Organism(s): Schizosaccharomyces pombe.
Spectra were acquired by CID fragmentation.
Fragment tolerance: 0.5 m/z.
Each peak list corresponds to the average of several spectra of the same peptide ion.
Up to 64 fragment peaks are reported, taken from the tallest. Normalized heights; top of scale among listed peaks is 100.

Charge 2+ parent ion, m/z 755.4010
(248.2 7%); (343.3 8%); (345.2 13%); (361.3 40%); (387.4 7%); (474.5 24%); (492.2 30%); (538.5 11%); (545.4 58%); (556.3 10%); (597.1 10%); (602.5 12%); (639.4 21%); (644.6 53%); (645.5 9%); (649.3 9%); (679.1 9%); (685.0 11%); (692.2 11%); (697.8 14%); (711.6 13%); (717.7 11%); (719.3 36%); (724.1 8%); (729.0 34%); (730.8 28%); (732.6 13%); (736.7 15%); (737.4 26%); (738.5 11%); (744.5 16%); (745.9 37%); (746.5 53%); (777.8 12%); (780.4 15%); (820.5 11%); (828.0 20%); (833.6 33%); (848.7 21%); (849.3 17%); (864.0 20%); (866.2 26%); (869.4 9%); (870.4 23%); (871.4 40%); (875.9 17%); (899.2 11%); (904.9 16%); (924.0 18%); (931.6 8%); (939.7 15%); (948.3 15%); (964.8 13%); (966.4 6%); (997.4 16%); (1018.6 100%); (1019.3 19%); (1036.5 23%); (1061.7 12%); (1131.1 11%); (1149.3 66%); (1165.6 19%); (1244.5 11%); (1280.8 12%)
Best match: DNDFFNLVAILTK, 0.99
Share of listed intensity explained: 42%
Source protein: Spindle pole body component alp14 (alp14, O94534)
Species: Schizosaccharomyces pombe
Order not fixed by the main ion series: D1-N2, N6-L7, T12-K13
Fragment assignments:
(248.2 7%) (y2); (343.3 8%) (y3-H2O); (345.2 13%) (b3); (361.3 40%) (y3); (387.4 7%) (unassigned); (474.5 24%) (y4); (492.2 30%) (b4); (538.5 11%) (unassigned); (545.4 58%) (y5); (556.3 10%) (unassigned); (597.1 10%) (unassigned); (602.5 12%) (unassigned); (639.4 21%) (b5); (644.6 53%) (y6); (645.5 9%) (y6 isotope); (649.3 9%) (unassigned); (679.1 9%) (unassigned); (685.0 11%) (unassigned); (692.2 11%) (unassigned); (697.8 14%) (unassigned); (711.6 13%) (unassigned); (717.7 11%) (unassigned); (719.3 36%) (unassigned); (724.1 8%) (unassigned); (729.0 34%) (unassigned); (730.8 28%) (unassigned); (732.6 13%) (unassigned); (736.7 15%) (unassigned); (737.4 26%) (unassigned); (738.5 11%) (unassigned); (744.5 16%) (unassigned); (745.9 37%) (unassigned); (746.5 53%) (precursor-H2O++); (777.8 12%) (unassigned); (780.4 15%) (unassigned); (820.5 11%) (unassigned); (828.0 20%) (unassigned); (833.6 33%) (unassigned); (848.7 21%) (unassigned); (849.3 17%) (b7-NH3); (864.0 20%) (unassigned); (866.2 26%) (b7); (869.4 9%) (unassigned); (870.4 23%) (unassigned); (871.4 40%) (y8); (875.9 17%) (unassigned); (899.2 11%) (unassigned); (904.9 16%) (unassigned); (924.0 18%) (unassigned); (931.6 8%) (unassigned); (939.7 15%) (unassigned); (948.3 15%) (unassigned); (964.8 13%) (unassigned); (966.4 6%) (unassigned); (997.4 16%) (unassigned); (1018.6 100%) (y9); (1019.3 19%) (unassigned); (1036.5 23%) (b9); (1061.7 12%) (unassigned); (1131.1 11%) (unassigned); (1149.3 66%) (unassigned); (1165.6 19%) (y10); (1244.5 11%) (unassigned); (1280.8 12%) (y11)